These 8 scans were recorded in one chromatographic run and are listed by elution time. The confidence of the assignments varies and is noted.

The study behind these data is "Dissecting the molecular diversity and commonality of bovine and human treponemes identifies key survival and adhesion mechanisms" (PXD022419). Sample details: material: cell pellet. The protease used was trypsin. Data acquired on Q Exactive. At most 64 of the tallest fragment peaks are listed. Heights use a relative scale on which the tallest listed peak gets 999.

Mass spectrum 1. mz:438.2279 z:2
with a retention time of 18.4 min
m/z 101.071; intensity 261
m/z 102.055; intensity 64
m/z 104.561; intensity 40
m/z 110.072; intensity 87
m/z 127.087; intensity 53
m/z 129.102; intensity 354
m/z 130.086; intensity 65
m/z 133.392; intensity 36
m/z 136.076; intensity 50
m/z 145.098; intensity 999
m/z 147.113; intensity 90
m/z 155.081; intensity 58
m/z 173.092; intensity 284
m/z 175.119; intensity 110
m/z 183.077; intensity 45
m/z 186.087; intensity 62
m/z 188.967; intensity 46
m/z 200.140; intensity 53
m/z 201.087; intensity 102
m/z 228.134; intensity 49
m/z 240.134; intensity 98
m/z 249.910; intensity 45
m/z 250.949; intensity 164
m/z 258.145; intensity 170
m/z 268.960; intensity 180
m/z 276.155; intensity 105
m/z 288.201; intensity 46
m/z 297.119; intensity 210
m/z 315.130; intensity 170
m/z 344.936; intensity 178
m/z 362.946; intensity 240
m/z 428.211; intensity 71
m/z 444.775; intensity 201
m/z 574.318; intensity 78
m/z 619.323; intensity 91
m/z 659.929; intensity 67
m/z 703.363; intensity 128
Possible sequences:
1. TAEANLEK | medium
Annotated peaks:
m/z 101.071; intensity 261; id unassigned
m/z 102.055; intensity 64; id imm(E)
m/z 104.561; intensity 40; id unassigned
m/z 110.072; intensity 87; id unassigned
m/z 127.087; intensity 53; id unassigned
m/z 129.102; intensity 354; id y1-H2O
m/z 130.086; intensity 65; id y1-NH3
m/z 133.392; intensity 36; id unassigned
m/z 136.076; intensity 50; id unassigned
m/z 145.098; intensity 999; id a2
m/z 147.113; intensity 90; id y1
m/z 155.081; intensity 58; id b2-H2O
m/z 173.092; intensity 284; id b2
m/z 175.119; intensity 110; id unassigned
m/z 183.077; intensity 45; id unassigned
m/z 186.087; intensity 62; id unassigned
m/z 188.967; intensity 46; id unassigned
m/z 200.140; intensity 53; id unassigned
m/z 201.087; intensity 102; id unassigned
m/z 228.134; intensity 49; id unassigned
m/z 240.134; intensity 98; id unassigned
m/z 249.910; intensity 45; id unassigned
m/z 250.949; intensity 164; id unassigned
m/z 258.145; intensity 170; id y2-H2O
m/z 268.960; intensity 180; id unassigned
m/z 276.155; intensity 105; id y2
m/z 288.201; intensity 46; id unassigned
m/z 297.119; intensity 210; id int(EAN-H2O)
m/z 315.130; intensity 170; id int(EAN)
m/z 344.936; intensity 178; id unassigned
m/z 362.946; intensity 240; id unassigned
m/z 428.211; intensity 71; id int(EANL)
m/z 444.775; intensity 201; id unassigned
m/z 574.318; intensity 78; id y5
m/z 619.323; intensity 91; id unassigned
m/z 659.929; intensity 67; id unassigned
m/z 703.363; intensity 128; id y6

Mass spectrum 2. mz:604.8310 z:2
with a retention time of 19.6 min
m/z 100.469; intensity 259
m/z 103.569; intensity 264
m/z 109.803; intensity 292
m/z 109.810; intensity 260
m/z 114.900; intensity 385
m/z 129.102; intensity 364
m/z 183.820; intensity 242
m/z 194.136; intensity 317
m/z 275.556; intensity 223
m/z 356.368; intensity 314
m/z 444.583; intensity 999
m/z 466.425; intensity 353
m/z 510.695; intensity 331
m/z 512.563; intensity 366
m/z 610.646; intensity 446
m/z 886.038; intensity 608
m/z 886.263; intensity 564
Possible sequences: no reliable match

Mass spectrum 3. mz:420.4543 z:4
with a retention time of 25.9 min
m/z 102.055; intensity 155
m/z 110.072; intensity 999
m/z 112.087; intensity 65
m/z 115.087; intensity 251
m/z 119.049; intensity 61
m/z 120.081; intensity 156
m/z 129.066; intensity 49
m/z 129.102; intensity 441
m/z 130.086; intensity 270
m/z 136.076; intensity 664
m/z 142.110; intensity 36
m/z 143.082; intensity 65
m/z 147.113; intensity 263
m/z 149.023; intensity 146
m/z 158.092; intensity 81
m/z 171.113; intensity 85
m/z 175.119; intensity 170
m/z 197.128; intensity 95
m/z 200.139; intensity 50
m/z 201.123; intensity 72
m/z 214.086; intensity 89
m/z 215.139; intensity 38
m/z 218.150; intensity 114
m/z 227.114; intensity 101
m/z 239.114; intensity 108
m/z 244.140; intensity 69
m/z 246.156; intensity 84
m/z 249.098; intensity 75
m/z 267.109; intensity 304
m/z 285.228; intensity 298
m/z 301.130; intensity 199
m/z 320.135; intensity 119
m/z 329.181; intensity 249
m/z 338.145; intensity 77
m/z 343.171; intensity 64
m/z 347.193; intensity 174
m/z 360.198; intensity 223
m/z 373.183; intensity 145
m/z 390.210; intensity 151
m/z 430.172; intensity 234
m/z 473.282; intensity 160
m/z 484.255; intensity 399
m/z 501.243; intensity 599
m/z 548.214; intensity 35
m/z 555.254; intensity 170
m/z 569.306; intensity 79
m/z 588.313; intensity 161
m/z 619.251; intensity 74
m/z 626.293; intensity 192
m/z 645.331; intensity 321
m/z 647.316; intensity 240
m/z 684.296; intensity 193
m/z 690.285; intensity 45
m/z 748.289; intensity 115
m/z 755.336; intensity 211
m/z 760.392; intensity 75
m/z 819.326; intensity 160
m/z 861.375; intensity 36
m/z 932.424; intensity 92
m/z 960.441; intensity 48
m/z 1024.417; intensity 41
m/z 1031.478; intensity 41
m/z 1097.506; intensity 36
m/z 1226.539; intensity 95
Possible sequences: not identified
Some peaks fit a peptide that may have been co-isolated: SREQIGDLNAR, charge 3, m/z 420.22; its peaks: 175.119 [y1] | 244.140 [b2] | 246.156 [y2] | 360.198 [y3] | 373.183 [b3] | 473.282 [y4] | 501.243 [b4] | 588.313 [y5] | 645.331 [y6]

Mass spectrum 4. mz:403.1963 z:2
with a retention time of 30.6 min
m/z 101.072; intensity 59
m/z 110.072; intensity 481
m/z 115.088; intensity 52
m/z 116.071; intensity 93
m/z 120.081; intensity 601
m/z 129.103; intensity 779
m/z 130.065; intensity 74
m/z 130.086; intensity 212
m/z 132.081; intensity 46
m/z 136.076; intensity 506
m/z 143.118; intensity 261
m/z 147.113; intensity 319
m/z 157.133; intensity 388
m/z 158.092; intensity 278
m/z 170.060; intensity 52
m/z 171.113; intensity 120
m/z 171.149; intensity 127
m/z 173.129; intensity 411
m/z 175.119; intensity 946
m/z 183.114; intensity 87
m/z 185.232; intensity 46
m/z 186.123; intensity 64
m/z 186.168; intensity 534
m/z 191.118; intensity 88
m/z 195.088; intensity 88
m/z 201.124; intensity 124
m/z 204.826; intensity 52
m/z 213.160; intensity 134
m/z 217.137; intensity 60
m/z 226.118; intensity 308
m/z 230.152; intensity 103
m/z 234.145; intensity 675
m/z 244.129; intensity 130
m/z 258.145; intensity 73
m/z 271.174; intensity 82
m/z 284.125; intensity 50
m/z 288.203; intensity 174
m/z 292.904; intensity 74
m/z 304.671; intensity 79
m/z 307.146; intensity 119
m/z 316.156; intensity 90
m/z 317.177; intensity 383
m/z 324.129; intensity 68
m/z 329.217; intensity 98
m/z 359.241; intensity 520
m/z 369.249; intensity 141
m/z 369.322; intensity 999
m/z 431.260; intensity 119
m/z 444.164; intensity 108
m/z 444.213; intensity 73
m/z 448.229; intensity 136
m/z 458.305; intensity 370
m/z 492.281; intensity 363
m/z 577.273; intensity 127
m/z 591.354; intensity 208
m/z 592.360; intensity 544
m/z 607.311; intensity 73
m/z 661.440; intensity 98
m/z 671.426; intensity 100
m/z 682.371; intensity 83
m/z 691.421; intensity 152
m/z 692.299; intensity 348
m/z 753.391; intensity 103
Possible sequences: unknown

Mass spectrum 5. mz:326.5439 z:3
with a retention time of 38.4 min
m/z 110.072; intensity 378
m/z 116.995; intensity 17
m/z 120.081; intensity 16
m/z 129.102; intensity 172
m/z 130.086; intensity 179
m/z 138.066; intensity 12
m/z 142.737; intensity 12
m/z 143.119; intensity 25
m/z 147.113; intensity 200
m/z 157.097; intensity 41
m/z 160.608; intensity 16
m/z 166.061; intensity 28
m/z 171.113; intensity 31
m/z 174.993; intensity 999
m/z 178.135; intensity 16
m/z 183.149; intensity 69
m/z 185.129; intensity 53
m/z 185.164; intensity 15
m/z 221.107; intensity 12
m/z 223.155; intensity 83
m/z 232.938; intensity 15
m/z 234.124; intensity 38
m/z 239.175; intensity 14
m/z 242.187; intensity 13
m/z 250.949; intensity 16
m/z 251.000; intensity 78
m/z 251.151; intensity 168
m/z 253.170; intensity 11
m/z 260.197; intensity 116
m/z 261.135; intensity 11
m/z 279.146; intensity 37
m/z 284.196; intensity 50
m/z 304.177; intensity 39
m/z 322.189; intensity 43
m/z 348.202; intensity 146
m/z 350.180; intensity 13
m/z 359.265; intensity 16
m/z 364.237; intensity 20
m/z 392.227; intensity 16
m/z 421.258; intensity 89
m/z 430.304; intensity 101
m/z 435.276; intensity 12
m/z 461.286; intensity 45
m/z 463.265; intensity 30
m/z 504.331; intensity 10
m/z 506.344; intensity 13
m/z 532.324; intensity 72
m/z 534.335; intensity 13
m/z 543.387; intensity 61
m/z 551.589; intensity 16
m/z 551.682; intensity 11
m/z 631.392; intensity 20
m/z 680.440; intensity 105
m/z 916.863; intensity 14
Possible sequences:
1. SPLHIAVIK | high
Annotated peaks:
m/z 110.072; intensity 378; id imm(H)
m/z 116.995; intensity 17; id unassigned
m/z 120.081; intensity 16; id unassigned
m/z 129.102; intensity 172; id y1-H2O
m/z 130.086; intensity 179; id y1-NH3
m/z 138.066; intensity 12; id unassigned
m/z 142.737; intensity 12; id unassigned
m/z 143.119; intensity 25; id unassigned
m/z 147.113; intensity 200; id y1
m/z 157.097; intensity 41; id a2
m/z 160.608; intensity 16; id unassigned
m/z 166.061; intensity 28; id unassigned
m/z 171.113; intensity 31; id unassigned
m/z 174.993; intensity 999; id unassigned
m/z 178.135; intensity 16; id unassigned
m/z 183.149; intensity 69; id unassigned
m/z 185.129; intensity 53; id unassigned
m/z 185.164; intensity 15; id unassigned
m/z 221.107; intensity 12; id unassigned
m/z 223.155; intensity 83; id unassigned
m/z 232.938; intensity 15; id unassigned
m/z 234.124; intensity 38; id unassigned
m/z 239.175; intensity 14; id unassigned
m/z 242.187; intensity 13; id y2-H2O
m/z 250.949; intensity 16; id unassigned
m/z 251.000; intensity 78; id unassigned
m/z 251.151; intensity 168; id unassigned
m/z 253.170; intensity 11; id unassigned
m/z 260.197; intensity 116; id y2
m/z 261.135; intensity 11; id unassigned
m/z 279.146; intensity 37; id unassigned
m/z 284.196; intensity 50; id int(IAV)
m/z 304.177; intensity 39; id unassigned
m/z 322.189; intensity 43; id int(HIA)
m/z 348.202; intensity 146; id int(PLH)
m/z 350.180; intensity 13; id unassigned
m/z 359.265; intensity 16; id y3
m/z 364.237; intensity 20; id int(LHI)
m/z 392.227; intensity 16; id unassigned
m/z 421.258; intensity 89; id int(HIAV)
m/z 430.304; intensity 101; id y4
m/z 435.276; intensity 12; id unassigned
m/z 461.286; intensity 45; id int(PLHI)
m/z 463.265; intensity 30; id unassigned
m/z 504.331; intensity 10; id unassigned
m/z 506.344; intensity 13; id unassigned
m/z 532.324; intensity 72; id int(PLHIA)
m/z 534.335; intensity 13; id unassigned
m/z 543.387; intensity 61; id y5
m/z 551.589; intensity 16; id unassigned
m/z 551.682; intensity 11; id unassigned
m/z 631.392; intensity 20; id int(PLHIAV)
m/z 680.440; intensity 105; id y6
m/z 916.863; intensity 14; id unassigned

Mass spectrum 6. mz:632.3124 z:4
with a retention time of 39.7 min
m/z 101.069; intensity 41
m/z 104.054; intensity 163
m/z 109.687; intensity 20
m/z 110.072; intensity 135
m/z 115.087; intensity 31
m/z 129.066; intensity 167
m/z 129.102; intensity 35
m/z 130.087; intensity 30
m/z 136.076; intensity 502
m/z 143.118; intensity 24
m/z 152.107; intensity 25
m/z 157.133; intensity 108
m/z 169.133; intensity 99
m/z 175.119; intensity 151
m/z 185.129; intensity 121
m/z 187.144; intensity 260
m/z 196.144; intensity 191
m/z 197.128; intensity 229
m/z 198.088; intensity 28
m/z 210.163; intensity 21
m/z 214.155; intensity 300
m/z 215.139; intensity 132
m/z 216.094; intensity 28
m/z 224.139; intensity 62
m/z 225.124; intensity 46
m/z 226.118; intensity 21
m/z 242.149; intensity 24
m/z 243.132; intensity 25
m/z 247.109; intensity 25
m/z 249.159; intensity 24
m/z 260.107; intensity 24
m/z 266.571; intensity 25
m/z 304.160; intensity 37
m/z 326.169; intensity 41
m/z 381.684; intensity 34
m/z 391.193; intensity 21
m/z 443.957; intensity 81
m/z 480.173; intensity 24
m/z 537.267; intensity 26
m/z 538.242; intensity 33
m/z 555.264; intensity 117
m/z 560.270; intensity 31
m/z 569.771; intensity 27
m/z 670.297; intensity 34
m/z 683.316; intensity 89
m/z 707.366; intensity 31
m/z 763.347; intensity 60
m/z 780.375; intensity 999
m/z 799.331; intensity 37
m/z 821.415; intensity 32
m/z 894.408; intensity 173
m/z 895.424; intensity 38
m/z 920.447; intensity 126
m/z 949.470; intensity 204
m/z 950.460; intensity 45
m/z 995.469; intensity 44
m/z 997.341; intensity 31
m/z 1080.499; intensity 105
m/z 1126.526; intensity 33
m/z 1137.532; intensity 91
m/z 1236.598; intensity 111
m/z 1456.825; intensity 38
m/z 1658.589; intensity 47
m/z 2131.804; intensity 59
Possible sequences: not identified

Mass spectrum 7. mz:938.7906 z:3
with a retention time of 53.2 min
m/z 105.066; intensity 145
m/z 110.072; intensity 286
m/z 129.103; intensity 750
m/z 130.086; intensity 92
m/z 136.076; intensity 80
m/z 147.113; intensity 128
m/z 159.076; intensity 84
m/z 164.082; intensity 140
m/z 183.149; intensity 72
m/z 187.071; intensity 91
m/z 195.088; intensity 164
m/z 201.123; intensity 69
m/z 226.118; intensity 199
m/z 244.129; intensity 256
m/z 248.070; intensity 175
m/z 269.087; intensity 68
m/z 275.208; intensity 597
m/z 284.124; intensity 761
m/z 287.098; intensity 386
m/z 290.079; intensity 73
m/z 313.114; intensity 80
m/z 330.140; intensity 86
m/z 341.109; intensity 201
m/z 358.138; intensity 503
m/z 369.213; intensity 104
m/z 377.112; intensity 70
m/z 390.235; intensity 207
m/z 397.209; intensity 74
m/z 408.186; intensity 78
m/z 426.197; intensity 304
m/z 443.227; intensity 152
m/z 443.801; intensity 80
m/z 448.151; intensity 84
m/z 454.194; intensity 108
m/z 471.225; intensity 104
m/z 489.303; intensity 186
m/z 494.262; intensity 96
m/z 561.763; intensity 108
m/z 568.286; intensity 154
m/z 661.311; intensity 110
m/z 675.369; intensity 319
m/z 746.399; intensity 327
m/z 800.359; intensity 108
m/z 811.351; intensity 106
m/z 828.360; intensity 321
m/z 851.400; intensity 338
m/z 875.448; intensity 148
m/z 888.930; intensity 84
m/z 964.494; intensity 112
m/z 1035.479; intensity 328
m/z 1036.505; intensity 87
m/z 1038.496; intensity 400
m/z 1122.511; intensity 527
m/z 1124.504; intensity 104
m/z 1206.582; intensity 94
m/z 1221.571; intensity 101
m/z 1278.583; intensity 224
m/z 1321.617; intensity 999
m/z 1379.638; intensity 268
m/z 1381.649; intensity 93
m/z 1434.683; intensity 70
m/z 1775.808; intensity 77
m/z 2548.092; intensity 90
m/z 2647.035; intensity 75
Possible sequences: no confident match

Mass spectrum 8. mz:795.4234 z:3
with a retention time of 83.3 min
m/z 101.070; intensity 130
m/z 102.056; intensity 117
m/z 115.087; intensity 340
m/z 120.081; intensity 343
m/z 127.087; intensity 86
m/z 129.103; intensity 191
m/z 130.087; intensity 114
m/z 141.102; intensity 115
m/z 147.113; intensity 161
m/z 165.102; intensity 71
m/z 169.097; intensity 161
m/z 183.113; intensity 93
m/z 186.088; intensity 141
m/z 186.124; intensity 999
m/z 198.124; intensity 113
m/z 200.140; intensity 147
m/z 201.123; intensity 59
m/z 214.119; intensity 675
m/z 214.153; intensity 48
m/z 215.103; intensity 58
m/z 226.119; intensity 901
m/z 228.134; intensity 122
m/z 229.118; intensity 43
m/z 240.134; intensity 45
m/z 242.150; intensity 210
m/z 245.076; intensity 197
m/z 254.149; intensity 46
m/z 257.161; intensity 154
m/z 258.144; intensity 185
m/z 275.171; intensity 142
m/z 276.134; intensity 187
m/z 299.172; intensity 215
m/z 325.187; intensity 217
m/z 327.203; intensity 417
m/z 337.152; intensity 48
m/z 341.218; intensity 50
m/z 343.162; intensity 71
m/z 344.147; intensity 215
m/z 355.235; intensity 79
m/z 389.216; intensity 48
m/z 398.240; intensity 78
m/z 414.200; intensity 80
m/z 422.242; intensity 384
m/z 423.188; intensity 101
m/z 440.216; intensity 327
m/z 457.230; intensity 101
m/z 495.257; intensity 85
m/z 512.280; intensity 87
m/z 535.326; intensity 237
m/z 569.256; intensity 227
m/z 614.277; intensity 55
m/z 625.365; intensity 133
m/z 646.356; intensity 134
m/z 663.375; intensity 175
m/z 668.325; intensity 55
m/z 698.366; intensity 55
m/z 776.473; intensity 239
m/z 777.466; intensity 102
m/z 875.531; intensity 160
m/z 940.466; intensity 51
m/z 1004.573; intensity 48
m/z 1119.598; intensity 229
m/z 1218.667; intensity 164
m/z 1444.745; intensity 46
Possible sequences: none found
Some peaks fit a peptide that may have been co-isolated: NVLANIDAEPQVDEVLQLFQK, charge 3, m/z 795.09; its peaks: 147.113 [y1] | 214.119 [b2] | 275.171 [y2] | 327.203 [b3] | 398.240 [b4] | 422.242 [y3] | 512.280 [b5] | 535.326 [y4] | 625.365 [b6] | 875.531 [y7] | 1004.573 [y8] | 1119.598 [y9] | 1218.667 [y10]